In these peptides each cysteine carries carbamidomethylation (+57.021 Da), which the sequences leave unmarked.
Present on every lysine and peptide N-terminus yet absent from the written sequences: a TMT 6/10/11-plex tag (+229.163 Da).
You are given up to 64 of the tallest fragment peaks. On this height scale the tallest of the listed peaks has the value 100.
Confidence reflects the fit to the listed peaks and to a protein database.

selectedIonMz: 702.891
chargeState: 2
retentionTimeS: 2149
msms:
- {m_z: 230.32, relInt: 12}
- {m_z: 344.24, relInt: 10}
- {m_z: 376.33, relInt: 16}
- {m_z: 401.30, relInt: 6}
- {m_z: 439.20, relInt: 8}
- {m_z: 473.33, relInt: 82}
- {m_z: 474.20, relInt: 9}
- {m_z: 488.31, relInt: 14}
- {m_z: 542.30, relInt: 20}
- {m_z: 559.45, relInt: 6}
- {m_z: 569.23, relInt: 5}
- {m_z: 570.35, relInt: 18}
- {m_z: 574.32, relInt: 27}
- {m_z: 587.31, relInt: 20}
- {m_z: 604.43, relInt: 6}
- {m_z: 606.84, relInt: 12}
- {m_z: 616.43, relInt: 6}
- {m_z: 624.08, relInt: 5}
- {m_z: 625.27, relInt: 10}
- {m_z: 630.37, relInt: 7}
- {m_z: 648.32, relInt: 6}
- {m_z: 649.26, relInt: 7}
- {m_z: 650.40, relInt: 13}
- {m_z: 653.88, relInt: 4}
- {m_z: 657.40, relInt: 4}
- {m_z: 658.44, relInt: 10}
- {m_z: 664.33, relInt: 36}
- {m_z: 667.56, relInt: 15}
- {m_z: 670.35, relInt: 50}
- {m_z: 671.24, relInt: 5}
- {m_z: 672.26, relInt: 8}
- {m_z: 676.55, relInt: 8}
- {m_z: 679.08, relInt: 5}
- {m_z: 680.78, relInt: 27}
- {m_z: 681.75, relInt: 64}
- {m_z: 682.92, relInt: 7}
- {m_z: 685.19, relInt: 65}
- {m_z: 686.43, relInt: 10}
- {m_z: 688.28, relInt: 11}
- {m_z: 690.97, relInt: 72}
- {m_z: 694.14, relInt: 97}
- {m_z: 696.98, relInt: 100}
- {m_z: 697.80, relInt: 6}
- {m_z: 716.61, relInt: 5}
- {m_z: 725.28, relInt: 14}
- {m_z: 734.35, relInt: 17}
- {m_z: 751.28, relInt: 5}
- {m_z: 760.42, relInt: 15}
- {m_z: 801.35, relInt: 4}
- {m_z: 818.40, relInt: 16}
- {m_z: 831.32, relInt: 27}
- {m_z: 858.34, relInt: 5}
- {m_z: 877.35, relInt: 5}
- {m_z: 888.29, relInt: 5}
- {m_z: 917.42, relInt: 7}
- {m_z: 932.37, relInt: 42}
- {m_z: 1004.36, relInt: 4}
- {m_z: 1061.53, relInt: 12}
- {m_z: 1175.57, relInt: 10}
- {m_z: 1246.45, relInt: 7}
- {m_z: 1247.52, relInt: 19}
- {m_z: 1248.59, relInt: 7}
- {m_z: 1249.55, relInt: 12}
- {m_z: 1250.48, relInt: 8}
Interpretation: NGSVDETPK
Match confidence: 99%
Other candidates: none
Modified residues: only the fixed ones
Elemental formula: C54[13C]8H103N13[15N]2O21
Theoretical neutral mass: 1403.7662 Da
Share of listed intensity explained: 35%
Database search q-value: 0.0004
Protein's organism: Mus musculus
Observed mass: 1403.767 Da
Order not fixed by the main ion series: D5-E6
Fragment annotation:
b1 344.24
y1 376.33
b2 401.30
y2 473.33
y2 M+1 474.20
b3 488.31
b4-H2O 569.23
b4-NH3 570.35
y3 574.32
b4 587.31
parent-H2O++ 694.14
y5-NH3 801.35
y5 818.40
b6 831.32
y6 917.42
b7 932.37
y8 1061.53

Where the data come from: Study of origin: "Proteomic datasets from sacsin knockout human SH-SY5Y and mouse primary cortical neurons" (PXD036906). Organism(s): Mus musculus. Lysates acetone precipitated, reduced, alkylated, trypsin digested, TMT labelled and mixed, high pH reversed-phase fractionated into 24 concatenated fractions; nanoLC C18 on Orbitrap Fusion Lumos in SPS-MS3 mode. Proteolysis: trypsin. The method of fragmentation was CID. Fragments were measured at unit resolution, so match them within 0.5 m/z.